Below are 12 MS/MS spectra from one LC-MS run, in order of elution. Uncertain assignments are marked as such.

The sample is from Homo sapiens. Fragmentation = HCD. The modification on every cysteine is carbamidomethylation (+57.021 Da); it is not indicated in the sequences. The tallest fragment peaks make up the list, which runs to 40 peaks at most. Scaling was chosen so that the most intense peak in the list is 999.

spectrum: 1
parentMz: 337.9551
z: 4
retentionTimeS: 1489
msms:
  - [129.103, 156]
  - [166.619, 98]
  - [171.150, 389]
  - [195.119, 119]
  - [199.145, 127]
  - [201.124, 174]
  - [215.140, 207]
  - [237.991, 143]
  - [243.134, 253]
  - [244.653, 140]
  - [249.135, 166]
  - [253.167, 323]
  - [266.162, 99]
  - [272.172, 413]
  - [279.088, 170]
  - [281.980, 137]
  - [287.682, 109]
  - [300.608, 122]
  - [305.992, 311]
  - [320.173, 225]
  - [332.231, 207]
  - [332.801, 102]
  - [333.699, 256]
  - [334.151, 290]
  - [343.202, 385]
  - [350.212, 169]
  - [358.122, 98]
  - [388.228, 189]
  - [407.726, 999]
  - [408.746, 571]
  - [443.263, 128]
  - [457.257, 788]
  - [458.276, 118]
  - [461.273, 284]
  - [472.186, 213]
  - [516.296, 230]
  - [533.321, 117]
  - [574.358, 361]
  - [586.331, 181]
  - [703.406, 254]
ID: KHAPVLELEGKK
Match probability: 0.99
Share of listed intensity explained: 40%
Bonds covered: 7 of 11
Protein: Adenylyl cyclase-associated protein 2 (CAP2, P40123)
Peak annotations: 332.231 -> y3 +GKK, 166.619 -> y3^2, 461.273 -> y4 +E, 574.358 -> y5 +L, 287.682 -> y5^2, 703.406 -> y6 +E, 408.746 -> y7^2 +L, 458.276 -> y8^2 +V, 266.162 -> b2 +KH, 533.321 -> b5 +APV, 388.228 -> b7^2 +LE, 129.103 -> y1-H2O, 443.263 -> y4-H2O, 343.202 -> y6-H2O^2, 249.135 -> b2-NH3, 320.173 -> b3-NH3, 516.296 -> b5-NH3, 333.699 -> precursor-NH3^4

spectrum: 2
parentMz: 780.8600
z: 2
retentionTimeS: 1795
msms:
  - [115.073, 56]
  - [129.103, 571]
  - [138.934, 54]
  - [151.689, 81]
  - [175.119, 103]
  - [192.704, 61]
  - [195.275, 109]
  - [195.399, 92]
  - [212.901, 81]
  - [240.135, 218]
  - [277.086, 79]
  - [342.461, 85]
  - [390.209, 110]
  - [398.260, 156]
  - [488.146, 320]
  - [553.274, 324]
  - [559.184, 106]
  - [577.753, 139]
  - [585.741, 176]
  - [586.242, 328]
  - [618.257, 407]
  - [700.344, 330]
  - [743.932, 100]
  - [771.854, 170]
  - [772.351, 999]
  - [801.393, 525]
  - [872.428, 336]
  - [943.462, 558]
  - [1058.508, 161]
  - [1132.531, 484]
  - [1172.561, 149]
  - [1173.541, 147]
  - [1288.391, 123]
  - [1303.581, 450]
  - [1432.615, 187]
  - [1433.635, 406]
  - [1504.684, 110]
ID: KEMNDAATFYTNR
Match probability: 0.99
Share of listed intensity explained: 56%
Bonds covered: 10 of 12
Protein: Adenylyl cyclase-associated protein 2 (CAP2, P40123)
Peak annotations: 175.119 -> y1 +R, 390.209 -> y3 +TN, 553.274 -> y4 +Y, 700.344 -> y5 +F, 801.393 -> y6 +T, 872.428 -> y7 +A, 943.462 -> y8 +A, 1058.508 -> y9 +D, 1303.581 -> y11 +MN, 1432.615 -> y12 +E, 618.257 -> b5, 240.135 -> b2-H2O, 577.753 -> b10-NH3^2, 771.854 -> precursor-H2O^2, 772.351 -> precursor-NH3^2

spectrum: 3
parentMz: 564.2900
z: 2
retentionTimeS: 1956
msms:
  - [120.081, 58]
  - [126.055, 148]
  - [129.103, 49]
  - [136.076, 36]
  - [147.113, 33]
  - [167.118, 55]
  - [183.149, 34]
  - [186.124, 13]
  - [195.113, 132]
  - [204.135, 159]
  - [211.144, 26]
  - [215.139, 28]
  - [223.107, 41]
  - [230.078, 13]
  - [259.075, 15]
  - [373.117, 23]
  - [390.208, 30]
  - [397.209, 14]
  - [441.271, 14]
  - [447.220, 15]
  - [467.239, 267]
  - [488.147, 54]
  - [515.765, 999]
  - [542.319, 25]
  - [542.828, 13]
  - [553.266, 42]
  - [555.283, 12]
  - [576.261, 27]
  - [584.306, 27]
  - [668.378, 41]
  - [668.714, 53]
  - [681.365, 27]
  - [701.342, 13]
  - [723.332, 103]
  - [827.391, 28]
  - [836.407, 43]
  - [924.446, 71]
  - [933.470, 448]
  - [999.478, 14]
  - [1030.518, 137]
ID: PPPLFENEGK
Match probability: 0.99
Share of listed intensity explained: 80%
Bonds covered: 7 of 9
Protein: Adenylyl cyclase-associated protein 2 (CAP2, P40123)
Peak annotations: 147.113 -> y1 +K, 204.135 -> y2 +G, 447.220 -> y4 +NE, 576.261 -> y5 +E, 723.332 -> y6 +F, 933.470 -> y8 +PL, 467.239 -> y8^2, 1030.518 -> y9 +P, 515.765 -> y9^2, 195.113 -> b2 +PP, 681.365 -> b6, 924.446 -> b8 +NE, 129.103 -> y1-H2O, 186.124 -> y2-H2O, 167.118 -> a2, 555.283 -> precursor-H2O^2, 183.149 -> int(PL-CO), 211.144 -> int(PL), 584.306 -> int(PPLFE), 120.081 -> Imm-F

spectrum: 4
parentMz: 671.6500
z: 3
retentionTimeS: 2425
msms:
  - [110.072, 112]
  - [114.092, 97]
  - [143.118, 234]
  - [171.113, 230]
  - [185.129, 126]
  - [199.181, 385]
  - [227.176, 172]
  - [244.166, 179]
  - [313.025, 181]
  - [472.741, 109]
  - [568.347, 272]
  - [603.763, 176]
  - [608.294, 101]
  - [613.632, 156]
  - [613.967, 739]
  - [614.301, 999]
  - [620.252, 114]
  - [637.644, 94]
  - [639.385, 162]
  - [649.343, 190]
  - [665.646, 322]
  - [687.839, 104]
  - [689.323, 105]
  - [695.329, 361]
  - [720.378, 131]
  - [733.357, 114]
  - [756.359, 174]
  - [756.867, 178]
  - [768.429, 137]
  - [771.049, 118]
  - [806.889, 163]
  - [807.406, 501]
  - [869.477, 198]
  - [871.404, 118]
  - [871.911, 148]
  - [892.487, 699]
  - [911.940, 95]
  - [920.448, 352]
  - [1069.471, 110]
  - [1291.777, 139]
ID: GDVETHAEMVHSAFQAQR
Match probability: 0.90
Share of listed intensity explained: 40%
Bonds covered: 9 of 17
Protein: Adenylyl cyclase-associated protein 2 (CAP2, P40123)
Peak annotations: 649.343 -> y5, 720.378 -> y6 +A, 807.406 -> y7 +S, 472.741 -> y8^2 +H, 687.839 -> y12^2, 756.359 -> y13^2 +H, 806.889 -> y14^2 +T, 871.404 -> y15^2 +E, 614.301 -> y16^3 +V, 1069.471 -> b10, 603.763 -> b11^2 +H, 911.940 -> y16-H2O^2, 665.646 -> precursor-H2O^3, 110.072 -> Imm-H, 756.867 -> y13^2 iso1, 871.911 -> y15^2 iso1

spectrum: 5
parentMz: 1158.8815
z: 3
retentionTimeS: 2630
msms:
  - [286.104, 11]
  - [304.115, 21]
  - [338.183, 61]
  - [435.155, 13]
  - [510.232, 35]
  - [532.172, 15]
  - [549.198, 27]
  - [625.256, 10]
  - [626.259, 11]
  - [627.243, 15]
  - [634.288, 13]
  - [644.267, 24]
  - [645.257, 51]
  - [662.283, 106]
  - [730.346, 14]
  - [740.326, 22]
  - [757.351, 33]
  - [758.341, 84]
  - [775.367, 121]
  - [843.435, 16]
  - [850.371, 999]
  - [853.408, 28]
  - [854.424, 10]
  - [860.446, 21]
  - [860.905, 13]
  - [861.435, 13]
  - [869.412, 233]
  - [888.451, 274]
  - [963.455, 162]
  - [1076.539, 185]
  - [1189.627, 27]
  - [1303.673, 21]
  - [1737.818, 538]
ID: [Carbamyl]-YLSEDALDCEIVSAKSSEMNILIPQDGDYR
Match probability: 0.90
Share of listed intensity explained: 72%
Bonds covered: 9 of 29
Protein: Adenylyl cyclase-associated protein 2 (CAP2, P40123)
Peak annotations: 338.183 -> y2 +YR, 510.232 -> y4 +GD, 625.256 -> y5 +D, 850.371 -> y7 +PQ, 963.455 -> y8 +I, 1076.539 -> y9 +L, 1189.627 -> y10 +I, 1303.673 -> y11 +N, 1737.818 -> b15, 869.412 -> b15^2, 286.104 -> int(SSE-H2O), 304.115 -> int(SSE), 435.155 -> int(SSEM)

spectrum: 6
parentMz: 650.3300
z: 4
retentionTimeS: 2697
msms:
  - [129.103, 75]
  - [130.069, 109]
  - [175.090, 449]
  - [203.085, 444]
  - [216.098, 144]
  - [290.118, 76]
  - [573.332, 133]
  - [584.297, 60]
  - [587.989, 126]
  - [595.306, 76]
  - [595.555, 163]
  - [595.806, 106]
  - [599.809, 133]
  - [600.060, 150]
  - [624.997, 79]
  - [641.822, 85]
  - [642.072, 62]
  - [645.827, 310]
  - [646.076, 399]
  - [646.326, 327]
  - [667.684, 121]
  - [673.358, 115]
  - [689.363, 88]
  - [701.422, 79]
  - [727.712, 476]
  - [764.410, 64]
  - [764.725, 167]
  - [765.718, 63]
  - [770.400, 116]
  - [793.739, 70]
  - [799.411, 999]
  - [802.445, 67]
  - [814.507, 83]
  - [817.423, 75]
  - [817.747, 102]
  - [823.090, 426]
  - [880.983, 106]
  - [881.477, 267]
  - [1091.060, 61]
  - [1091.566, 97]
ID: MASQYQQPHEN[Deamidated]DVAALLKPISEK
Match probability: 0.65
Could also be: MASQYQ[Deamidated]QPHENDVAALLKPISEK (confidence 0.10); MASQYQQ[Deamidated]PHENDVAALLKPISEK (confidence 0.10)
Localization is not certain.
Protein: Adenylyl cyclase-associated protein 2 (CAP2, P40123)
Peak annotations (top candidate): 573.332 -> y5, 701.422 -> y6 +K, 814.507 -> y7 +L, 881.477 -> y16^2, 587.989 -> y16^3, 673.358 -> y18^3 +QQ, 1091.060 -> y19^2 +Y, 727.712 -> y19^3, 770.400 -> y20^3 +Q, 799.411 -> y21^3 +S, 599.809 -> y21^4, 823.090 -> y22^3 +A, 203.085 -> b2 +MA, 290.118 -> b3 +S, 129.103 -> y1-H2O, 130.069 -> y2-NH3^2, 175.090 -> a2, 645.827 -> precursor-H2O^4, 646.076 -> precursor-NH3^4, 216.098 -> int(SQ), 600.060 -> y21^4 iso1, 646.326 -> precursor-NH3^4 iso1, 1091.566 -> y19^2 iso1

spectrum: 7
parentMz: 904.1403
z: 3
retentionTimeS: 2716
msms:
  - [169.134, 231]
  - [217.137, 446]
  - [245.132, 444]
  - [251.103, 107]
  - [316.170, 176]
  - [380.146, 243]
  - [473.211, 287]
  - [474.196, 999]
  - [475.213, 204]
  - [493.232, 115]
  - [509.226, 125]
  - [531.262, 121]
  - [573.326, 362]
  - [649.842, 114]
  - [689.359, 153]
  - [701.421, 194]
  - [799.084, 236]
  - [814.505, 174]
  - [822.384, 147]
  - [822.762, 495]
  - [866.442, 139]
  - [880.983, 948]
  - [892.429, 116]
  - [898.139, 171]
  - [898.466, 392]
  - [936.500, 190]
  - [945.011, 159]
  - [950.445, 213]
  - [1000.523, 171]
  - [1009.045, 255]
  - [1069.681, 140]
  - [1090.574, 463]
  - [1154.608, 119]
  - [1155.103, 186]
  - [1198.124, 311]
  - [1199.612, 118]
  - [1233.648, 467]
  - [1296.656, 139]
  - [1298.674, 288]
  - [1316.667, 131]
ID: LMASQYQQPHENDVAALLKPISEK
Match probability: 0.90
Share of listed intensity explained: 67%
Bonds covered: 11 of 23
Protein: Adenylyl cyclase-associated protein 2 (CAP2, P40123)
Peak annotations: 573.326 -> y5, 701.421 -> y6 +K, 814.505 -> y7 +L, 880.983 -> y16^2, 945.011 -> y17^2 +Q, 1009.045 -> y18^2 +Q, 1090.574 -> y19^2 +Y, 1154.608 -> y20^2 +Q, 1198.124 -> y21^2 +S, 799.084 -> y21^3, 1233.648 -> y22^2 +A, 822.762 -> y22^3, 866.442 -> y23^3 +M, 245.132 -> b2 +LM, 316.170 -> b3 +A, 531.262 -> b5 +SQ, 822.384 -> b7 +YQ, 950.445 -> b8 +Q, 936.500 -> y17-NH3^2, 1000.523 -> y18-NH3^2, 217.137 -> a2, 898.139 -> precursor-H2O^3, 898.466 -> precursor-NH3^3, 1155.103 -> y20^2 iso1

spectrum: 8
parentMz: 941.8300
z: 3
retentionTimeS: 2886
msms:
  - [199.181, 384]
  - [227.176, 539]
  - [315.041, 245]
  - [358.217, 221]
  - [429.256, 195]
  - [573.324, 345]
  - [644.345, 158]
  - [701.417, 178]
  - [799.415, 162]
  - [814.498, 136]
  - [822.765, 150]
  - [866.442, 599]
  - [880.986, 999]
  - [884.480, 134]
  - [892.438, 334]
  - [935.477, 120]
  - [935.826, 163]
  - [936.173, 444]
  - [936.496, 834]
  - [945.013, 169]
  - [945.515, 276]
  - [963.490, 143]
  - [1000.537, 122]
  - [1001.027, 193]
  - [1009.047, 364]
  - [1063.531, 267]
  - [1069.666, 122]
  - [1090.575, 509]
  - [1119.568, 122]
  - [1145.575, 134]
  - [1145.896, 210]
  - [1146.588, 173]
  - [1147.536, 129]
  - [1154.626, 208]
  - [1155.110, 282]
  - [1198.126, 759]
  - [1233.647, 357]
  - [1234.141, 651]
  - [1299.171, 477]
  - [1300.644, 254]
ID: LLMASQYQQPHENDVAALLKPISEK
Match probability: 0.90
Share of listed intensity explained: 74%
Bonds covered: 11 of 24
Protein: Adenylyl cyclase-associated protein 2 (CAP2, P40123)
Peak annotations: 573.324 -> y5, 701.417 -> y6 +K, 814.498 -> y7 +L, 1069.666 -> y10 +AAL, 880.986 -> y16^2, 945.013 -> y17^2 +Q, 1009.047 -> y18^2 +Q, 1090.575 -> y19^2 +Y, 1198.126 -> y21^2 +SQ, 1233.647 -> y22^2 +A, 822.765 -> y22^3, 1299.171 -> y23^2 +M, 866.442 -> y23^3, 227.176 -> b2 +LL, 358.217 -> b3 +M, 429.256 -> b4 +A, 644.345 -> b6 +SQ, 935.477 -> b8 +YQ, 1063.531 -> b9 +Q, 936.496 -> y17-NH3^2, 1000.537 -> y18-NH3^2, 199.181 -> a2, 935.826 -> precursor-H2O^3, 945.515 -> y17^2 iso1, 1234.141 -> y22^2 iso1

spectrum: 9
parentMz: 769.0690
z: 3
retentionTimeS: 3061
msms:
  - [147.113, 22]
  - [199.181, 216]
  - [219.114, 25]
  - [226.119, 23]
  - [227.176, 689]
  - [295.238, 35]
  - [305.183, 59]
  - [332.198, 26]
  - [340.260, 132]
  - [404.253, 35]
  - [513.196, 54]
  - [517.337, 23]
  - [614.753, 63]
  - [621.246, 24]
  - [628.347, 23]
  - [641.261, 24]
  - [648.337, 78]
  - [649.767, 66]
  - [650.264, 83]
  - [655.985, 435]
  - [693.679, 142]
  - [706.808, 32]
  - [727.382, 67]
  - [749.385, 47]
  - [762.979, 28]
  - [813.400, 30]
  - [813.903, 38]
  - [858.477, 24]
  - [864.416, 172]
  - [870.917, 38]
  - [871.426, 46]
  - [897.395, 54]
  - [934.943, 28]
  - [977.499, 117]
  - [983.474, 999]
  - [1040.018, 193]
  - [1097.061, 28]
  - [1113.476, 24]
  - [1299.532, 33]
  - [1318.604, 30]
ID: ILIPQDGDYREFPIPEQFK
Match probability: 0.99
Share of listed intensity explained: 76%
Bonds covered: 9 of 18
Protein: Adenylyl cyclase-associated protein 2 (CAP2, P40123)
Peak annotations: 147.113 -> y1 +K, 648.337 -> y5, 858.477 -> y7 +PI, 727.382 -> y11^2, 813.400 -> y13^2 +GD, 870.917 -> y14^2 +D, 934.943 -> y15^2 +Q, 983.474 -> y16^2 +P, 655.985 -> y16^3, 1040.018 -> y17^2 +I, 693.679 -> y17^3, 227.176 -> b2 +IL, 340.260 -> b3 +I, 199.181 -> a2, 226.119 -> int(PQ), 513.196 -> int(PQDGD), 813.903 -> y13^2 iso1, 871.426 -> y14^2 iso1

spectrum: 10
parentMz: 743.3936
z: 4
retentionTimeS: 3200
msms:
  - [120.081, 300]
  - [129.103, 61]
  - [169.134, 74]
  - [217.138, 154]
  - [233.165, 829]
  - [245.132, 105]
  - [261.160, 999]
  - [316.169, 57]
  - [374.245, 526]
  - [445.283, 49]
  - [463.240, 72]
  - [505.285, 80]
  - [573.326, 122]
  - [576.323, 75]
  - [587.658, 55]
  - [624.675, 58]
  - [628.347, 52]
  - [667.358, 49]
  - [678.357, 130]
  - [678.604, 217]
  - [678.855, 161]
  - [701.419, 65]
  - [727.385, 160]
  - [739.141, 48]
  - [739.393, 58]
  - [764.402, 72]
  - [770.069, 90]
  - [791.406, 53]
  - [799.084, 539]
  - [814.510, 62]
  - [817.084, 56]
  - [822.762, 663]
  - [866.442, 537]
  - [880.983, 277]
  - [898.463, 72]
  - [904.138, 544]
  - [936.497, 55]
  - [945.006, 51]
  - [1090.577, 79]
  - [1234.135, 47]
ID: FLLMASQYQQPHENDVAALLKPISEK
Match probability: 0.90
Share of listed intensity explained: 92%
Bonds covered: 11 of 25
Protein: Adenylyl cyclase-associated protein 2 (CAP2, P40123)
Peak annotations: 573.326 -> y5, 701.419 -> y6 +K, 814.510 -> y7 +L, 880.983 -> y16^2, 587.658 -> y16^3, 945.006 -> y17^2 +Q, 1090.577 -> y19^2 +YQ, 727.385 -> y19^3, 770.069 -> y20^3 +Q, 799.084 -> y21^3 +S, 822.762 -> y22^3 +A, 866.442 -> y23^3 +M, 904.138 -> y24^3 +L, 678.357 -> y24^4, 261.160 -> b2 +FL, 374.245 -> b3 +L, 505.285 -> b4 +M, 576.323 -> b5 +A, 129.103 -> y1-H2O, 936.497 -> y17-NH3^2, 233.165 -> a2, 739.141 -> precursor-NH3^4, 217.138 -> int(LM-CO), 245.132 -> int(LM), 316.169 -> int(LMA), 120.081 -> Imm-F, 678.604 -> y24^4 iso1, 678.855 -> y24^4 iso2, 739.393 -> precursor-NH3^4 iso1

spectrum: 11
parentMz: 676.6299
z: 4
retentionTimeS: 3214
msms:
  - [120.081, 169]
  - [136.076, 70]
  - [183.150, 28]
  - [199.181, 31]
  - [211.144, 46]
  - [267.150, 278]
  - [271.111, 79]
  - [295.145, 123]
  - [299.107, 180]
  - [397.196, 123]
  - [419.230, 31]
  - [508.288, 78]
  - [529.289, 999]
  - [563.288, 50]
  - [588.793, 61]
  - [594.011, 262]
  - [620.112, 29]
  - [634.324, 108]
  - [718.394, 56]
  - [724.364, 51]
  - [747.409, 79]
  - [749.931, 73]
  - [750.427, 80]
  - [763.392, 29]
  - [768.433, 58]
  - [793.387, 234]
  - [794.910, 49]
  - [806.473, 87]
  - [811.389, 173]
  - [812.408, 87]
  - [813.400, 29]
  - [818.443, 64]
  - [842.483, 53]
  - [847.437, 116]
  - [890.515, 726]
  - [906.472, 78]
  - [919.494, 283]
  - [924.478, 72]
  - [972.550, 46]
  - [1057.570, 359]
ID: HLSAVSESIPALGWIAVSPKPGPYVK
Match probability: 0.90
Share of listed intensity explained: 39%
Bonds covered: 8 of 25
Protein: Adenylyl cyclase-associated protein 2 (CAP2, P40123)
Peak annotations: 972.550 -> y9, 749.931 -> y14^2, 806.473 -> y15^2 +L, 890.515 -> y17^2 +PA, 594.011 -> y17^3, 818.443 -> y24^3, 508.288 -> b5, 724.364 -> b7 +SE, 811.389 -> b8 +S, 924.478 -> b9 +I, 793.387 -> b8-H2O, 397.196 -> b8-H2O^2, 906.472 -> b9-H2O, 136.076 -> Imm-Y, 750.427 -> y14^2 iso1

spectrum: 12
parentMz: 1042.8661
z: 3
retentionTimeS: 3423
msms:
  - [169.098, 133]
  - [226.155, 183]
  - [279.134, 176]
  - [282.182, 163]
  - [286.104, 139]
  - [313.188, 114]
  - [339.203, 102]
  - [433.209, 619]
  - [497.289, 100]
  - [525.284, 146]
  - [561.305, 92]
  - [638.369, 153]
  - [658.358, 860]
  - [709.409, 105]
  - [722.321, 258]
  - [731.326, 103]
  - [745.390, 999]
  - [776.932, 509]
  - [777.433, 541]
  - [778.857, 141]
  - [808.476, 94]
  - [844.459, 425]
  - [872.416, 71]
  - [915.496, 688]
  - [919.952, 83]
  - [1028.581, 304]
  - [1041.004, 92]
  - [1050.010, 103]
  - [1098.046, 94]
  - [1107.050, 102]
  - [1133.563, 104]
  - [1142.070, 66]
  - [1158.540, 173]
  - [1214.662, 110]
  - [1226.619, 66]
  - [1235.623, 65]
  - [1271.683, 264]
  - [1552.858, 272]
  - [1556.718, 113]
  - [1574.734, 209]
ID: GSNMFNHLSAVSESIPALGWIAVSPKPGPY
Match probability: 0.90
Share of listed intensity explained: 92%
Bonds covered: 13 of 29
Protein: Adenylyl cyclase-associated protein 2 (CAP2, P40123)
Peak annotations: 279.134 -> y2 +PY, 433.209 -> y4 +PG, 561.305 -> y5 +K, 658.358 -> y6 +P, 745.390 -> y7 +S, 844.459 -> y8 +V, 915.496 -> y9 +A, 1028.581 -> y10 +I, 1214.662 -> y11 +W, 1271.683 -> y12 +G, 1552.858 -> y15 +PAL, 776.932 -> y15^2, 1158.540 -> b11, 731.326 -> b14^2 +SES, 1574.734 -> b15 +I, 1050.010 -> b20^2, 1142.070 -> b22^2 +IA, 722.321 -> b14-H2O^2, 1556.718 -> b15-H2O, 778.857 -> b15-H2O^2, 919.952 -> b18-NH3^2, 1041.004 -> b20-H2O^2, 1098.046 -> b21-NH3^2, 1133.563 -> b22-NH3^2, 169.098 -> int(PA), 226.155 -> int(PK), 282.182 -> int(IPA), 313.188 -> int(SPK), 339.203 -> int(PALG), 525.284 -> int(PALGW), 638.369 -> int(PALGWI), 777.433 -> y15^2 iso1